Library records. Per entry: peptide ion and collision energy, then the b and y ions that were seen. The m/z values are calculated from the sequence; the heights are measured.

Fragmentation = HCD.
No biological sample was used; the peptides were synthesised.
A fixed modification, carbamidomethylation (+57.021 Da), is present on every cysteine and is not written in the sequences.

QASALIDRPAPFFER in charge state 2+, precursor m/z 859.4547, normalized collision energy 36
175.119	87 y1
200.103	28 b2
287.135	18 b3
304.162	8 y2
358.172	13 b4
451.230	4 y3
510.275	100 y8++
584.340	6 b6
695.351	19 y5
716.391	7 y12++
759.907	6 y13++
766.388	7 y6
795.425	7 y14++
855.468	9 b8
863.441	79 y7
1019.542	8 y8
1023.558	6 b10
1414.748	11 b13
1543.790	9 b14

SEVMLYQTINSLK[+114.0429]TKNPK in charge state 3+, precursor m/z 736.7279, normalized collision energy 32
147.113	5 y1
217.082	100 b2
244.166	26 y2
316.150	57 b3
358.208	14 y3
447.191	9 b4
486.303	5 y4
515.306	2 y8++
560.275	3 b5
572.328	6 y9++
587.351	13 y5
628.870	5 y10++
679.394	17 y11++
743.423	17 y12++
824.954	46 y13++
829.489	12 y6
881.497	27 y14++
942.573	5 y7
947.017	26 y15++
996.551	12 y16++
1029.605	12 y8
1143.648	25 y9
1256.732	10 y10
1357.780	15 y11
1485.838	3 y12

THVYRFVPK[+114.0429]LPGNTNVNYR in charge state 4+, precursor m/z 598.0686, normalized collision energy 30
175.119	11 y1
239.114	71 b2
329.177	7 b5++
338.182	35 y2
383.696	8 y6++
402.711	14 b6++
452.225	100 y3
484.942	5 b11+++
503.949	9 b12+++
517.754	37 y9++
541.963	9 b13+++
551.294	80 y4
574.296	5 y10++
575.646	9 b14+++
621.841	25 b9++
657.347	6 b5
665.337	85 y5
678.383	21 b10++
743.892	15 y12++
766.384	47 y6
804.415	18 b6
812.441	9 b13++
880.427	20 y7
903.484	67 b7
937.449	24 y8
1034.501	42 y9
1355.758	8 b10

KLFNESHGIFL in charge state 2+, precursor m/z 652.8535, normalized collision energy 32
132.102	5 y1
242.186	5 b2
279.170	29 y2
389.255	2 b3
428.719	25 b7++
457.230	100 b8++
503.298	1 b4
513.772	31 b9++
586.335	7 y5
587.306	10 b10++
632.340	2 b5
673.367	4 y6
719.372	7 b6
802.409	3 y7
856.431	8 b7
913.453	21 b8
916.452	6 y8
1026.537	18 b9
1063.521	14 y9
1173.605	2 b10
1176.605	8 y10

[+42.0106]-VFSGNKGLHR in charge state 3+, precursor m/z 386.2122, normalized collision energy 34
156.593	2 y2++
175.119	69 y1
289.155	2 b2
305.693	15 y5++
312.178	20 y2
362.714	9 y6++
391.225	28 y7++
425.262	17 y3
434.741	74 y8++
482.283	100 y4
508.275	19 y9++
610.378	23 y5
724.421	9 y6
781.443	19 y7
868.475	12 y8

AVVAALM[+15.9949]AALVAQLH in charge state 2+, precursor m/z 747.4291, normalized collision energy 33
156.077	98 y1
171.113	100 b2
269.161	44 y2
270.181	94 b3
341.218	76 b4
397.219	27 y3
412.255	69 b5
468.257	93 y4
485.263	10 y9++
525.340	27 b6
541.805	9 y10++
567.325	50 y5
662.376	4 y13++
672.375	16 b7
680.409	46 y6
743.412	13 b8
751.446	54 y7
814.449	29 b9
822.483	62 y8
927.533	10 b10
969.519	57 y9
1082.603	35 y10
1153.640	23 y11
1224.677	19 y12
1225.697	7 b13
1323.745	5 y13

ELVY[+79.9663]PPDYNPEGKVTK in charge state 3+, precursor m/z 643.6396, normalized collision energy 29
147.113	3 y1
243.134	8 b2
248.160	6 y2
342.202	2 b3
347.229	3 y3
379.724	14 y7++
436.745	1 y8++
518.277	2 y9++
532.345	5 y5
585.232	2 b4
624.317	9 y11++
661.388	2 y6
672.843	100 y12++
758.441	24 y7
794.358	15 y13++
843.892	2 y14++
872.484	4 y8
894.365	2 b7
1035.547	3 y9
1057.428	1 b8
1150.574	1 y10
1247.627	5 y11
1344.679	1 y12

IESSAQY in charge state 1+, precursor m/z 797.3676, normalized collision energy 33
182.081	11 y1
243.134	100 b2
310.140	47 y2
330.166	36 b3
381.177	35 y3
417.198	8 b4
488.235	22 b5
555.241	7 y5
616.294	9 b6

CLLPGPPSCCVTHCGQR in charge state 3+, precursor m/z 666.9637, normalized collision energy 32
175.119	4 y1
274.122	62 b2
360.199	4 y3
387.206	30 b3
520.230	6 y4
632.753	5 y10++
657.289	6 y5
681.279	18 y11++
729.805	98 y12++
758.316	45 y13++
806.843	100 y14++
857.405	4 y7
863.385	9 y15++
1017.435	6 y8
1177.466	2 y9
1264.498	4 y10
1361.551	13 y11

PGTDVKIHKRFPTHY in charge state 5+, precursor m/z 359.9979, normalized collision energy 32
155.081	47 b2
182.081	45 y1
256.129	40 b3
259.124	2 y4++
319.140	24 y2
356.205	2 b7++
362.526	14 y8+++
371.156	100 b4
400.221	11 y9+++
410.709	4 y6++
420.188	5 y3
442.919	40 y10+++
470.225	2 b5
474.756	21 y7++
475.942	9 y11+++
493.281	2 b13+++
514.284	9 y12+++
517.241	6 y4
543.286	47 y8++
599.828	23 y9++
640.367	2 b11++
663.875	9 y10++
820.410	3 y6
948.505	5 y7